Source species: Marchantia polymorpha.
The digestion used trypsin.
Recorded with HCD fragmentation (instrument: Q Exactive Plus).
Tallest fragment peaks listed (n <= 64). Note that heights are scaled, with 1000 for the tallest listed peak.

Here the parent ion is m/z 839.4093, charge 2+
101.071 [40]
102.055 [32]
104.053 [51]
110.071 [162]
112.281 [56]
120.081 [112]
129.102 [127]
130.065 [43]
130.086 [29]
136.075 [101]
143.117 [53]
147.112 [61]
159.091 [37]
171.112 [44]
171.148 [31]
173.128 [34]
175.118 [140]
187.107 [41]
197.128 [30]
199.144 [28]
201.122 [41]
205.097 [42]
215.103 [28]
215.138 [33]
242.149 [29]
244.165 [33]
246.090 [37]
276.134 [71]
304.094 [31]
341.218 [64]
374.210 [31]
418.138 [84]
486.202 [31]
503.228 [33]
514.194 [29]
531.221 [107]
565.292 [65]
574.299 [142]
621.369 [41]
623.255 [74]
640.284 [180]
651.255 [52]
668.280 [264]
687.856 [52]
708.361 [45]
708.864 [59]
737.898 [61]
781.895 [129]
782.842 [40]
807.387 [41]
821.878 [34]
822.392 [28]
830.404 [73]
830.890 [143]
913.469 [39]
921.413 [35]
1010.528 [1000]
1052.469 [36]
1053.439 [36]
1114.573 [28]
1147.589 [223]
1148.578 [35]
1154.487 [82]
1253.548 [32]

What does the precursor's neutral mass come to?
Multiplying (m/z − 1.00728) by 2 gives a neutral mass of 1676.804 Da.

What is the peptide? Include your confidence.
1) DGMNLHPYEYIVAR - very high, 99%

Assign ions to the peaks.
{"y8": 1010.528, "b6": 668.280, "y9": 1147.589, "a6": 640.284, "imm. H": 110.071, "p-NH3^2": 830.890, "y9^2": 574.299, "y1": 175.118, "y13^2": 781.895, "b5": 531.221, "imm. Y": 136.075, "b4": 418.138, "p-H2O^2": 830.404, "y9-H2O^2": 565.292, "VA-CO internal": 143.117, "b6-NH3": 651.255, "y11^2": 687.856, "imm. M": 104.053, "VA internal": 171.112, "y5": 621.369, "y7": 913.469, "MN internal": 246.090, "a5": 503.228, "imm. E": 102.055, "b3": 304.094, "b5-NH3": 514.194}

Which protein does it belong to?
alpha,alpha-trehalose-phosphate synthase (UDP-forming) (MARPO_0128s0020, A0A2R6W8M4), residues 443 to 456.

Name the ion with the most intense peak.
At m/z 1010.528 the ion is y8, which denotes the last 8 residues (PYEYIVAR), charge 1+.

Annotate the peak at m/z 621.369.
The peak at m/z 621.369 comes from y5, that is, the last 5 residues (YIVAR), charge 1+.